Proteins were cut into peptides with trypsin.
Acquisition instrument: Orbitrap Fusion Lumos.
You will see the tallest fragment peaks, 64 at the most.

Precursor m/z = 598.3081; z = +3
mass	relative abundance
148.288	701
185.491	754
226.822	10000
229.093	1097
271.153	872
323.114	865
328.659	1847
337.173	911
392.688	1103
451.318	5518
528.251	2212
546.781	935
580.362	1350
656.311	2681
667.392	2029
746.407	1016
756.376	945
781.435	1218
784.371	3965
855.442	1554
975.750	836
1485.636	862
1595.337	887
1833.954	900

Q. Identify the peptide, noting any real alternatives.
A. NRQEQQVENSEK[+304.2071], near certain, 99%

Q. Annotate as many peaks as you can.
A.
451.318: y1
784.371: b6
656.311: b5
528.251: b4
667.392: y3
328.659: b5^2+
580.362: y2
781.435: y4
392.688: b6^2+
756.376: a6
271.153: b2